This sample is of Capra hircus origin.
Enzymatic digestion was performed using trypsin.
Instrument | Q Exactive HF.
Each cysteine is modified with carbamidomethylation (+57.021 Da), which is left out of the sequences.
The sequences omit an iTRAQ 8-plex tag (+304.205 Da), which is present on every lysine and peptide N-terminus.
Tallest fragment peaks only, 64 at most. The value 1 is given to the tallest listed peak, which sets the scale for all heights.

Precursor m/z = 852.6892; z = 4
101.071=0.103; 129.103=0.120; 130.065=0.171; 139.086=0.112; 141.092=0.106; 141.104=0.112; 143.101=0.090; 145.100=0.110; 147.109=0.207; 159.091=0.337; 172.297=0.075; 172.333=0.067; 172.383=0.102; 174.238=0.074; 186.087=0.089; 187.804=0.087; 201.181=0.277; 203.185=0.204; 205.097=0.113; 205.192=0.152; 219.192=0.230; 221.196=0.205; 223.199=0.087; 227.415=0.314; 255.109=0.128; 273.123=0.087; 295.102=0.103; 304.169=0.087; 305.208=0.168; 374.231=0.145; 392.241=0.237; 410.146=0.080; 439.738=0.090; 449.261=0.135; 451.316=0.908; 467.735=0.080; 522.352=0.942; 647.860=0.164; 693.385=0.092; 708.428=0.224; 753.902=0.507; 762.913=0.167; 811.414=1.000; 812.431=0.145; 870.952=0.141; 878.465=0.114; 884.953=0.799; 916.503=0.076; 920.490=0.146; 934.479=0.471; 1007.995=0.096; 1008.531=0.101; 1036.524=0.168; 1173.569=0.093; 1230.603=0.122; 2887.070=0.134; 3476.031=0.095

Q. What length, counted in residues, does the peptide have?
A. 26 amino acid residues.

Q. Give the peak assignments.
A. 101.071 (Q immonium) | 159.091 (W immonium) | 186.087 (int GQ) | 205.097 (int FG) | 305.208 (whole tag) | 392.241 (b1) | 449.261 (b2) | 451.316 (y1) | 522.352 (y2) | 647.860 (b9++) | 693.385 (b4) | 708.428 (y3) | 753.902 (b11++) | 811.414 (b12++) | 878.465 (b6) | 884.953 (b13++) | 934.479 (b14++) | 1007.995 (b15++) | 1036.524 (b16++)

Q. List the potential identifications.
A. SGPFGQIFRPDN(deam)FVFGQSGAGNNWAK (99%)

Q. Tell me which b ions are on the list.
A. b1, b2, b4, b6, b9, b11, b12, b13, b14, b15 and b16.

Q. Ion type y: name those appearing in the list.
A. y1, y2 and y3.

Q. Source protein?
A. Tubulin beta chain (TUBB4B, A0A452FM11), residues 78 to 103; number of other genes with the same peptide: 5.